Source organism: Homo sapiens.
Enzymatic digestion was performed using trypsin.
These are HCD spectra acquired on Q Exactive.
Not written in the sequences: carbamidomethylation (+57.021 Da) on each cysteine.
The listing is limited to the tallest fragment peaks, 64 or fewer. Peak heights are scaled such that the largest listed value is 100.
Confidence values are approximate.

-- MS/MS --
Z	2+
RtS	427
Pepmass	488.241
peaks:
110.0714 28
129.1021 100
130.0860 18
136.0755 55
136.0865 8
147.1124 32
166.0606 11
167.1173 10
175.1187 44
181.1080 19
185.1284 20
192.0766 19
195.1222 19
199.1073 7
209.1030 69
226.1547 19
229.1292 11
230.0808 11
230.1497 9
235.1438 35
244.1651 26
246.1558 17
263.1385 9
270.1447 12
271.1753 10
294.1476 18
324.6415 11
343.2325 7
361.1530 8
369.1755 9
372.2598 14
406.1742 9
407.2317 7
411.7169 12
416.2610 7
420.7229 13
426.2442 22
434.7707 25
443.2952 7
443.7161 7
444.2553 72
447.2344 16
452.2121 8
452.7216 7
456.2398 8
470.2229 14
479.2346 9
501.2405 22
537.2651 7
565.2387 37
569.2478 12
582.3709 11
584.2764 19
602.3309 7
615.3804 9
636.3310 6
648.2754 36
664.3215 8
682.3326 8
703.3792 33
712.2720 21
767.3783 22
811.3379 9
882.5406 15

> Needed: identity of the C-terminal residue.
Lysine, K.

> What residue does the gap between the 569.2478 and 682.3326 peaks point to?
For a gap of 113.0848, the match is leucine or isoleucine (L/I), with residue mass 113.0841.

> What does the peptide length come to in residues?
8 residues long.

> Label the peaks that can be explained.
ion	m/z
y1	147.11
y2	294.15
y3	407.23
y6	767.38
y7^2	452.72
b2	209.10
b5	569.25
b6	682.33
y1-H2O	129.10
y1-NH3	130.09
y2-CH4SO	230.15
y3-CH4SO	343.23
y5-CH4SO	602.33
y6-CH4SO	703.38
y7-CH4SO^2	420.72
y7-H2O^2	443.72
b6-H2O	664.32
a2	181.11
prec-CH4SO^2	456.24
prec-H2O^2	479.23
internal-TCV	361.15
imm H	110.07

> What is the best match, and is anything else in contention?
{"AHTCVLM(+15.99)K": "high, 99%"}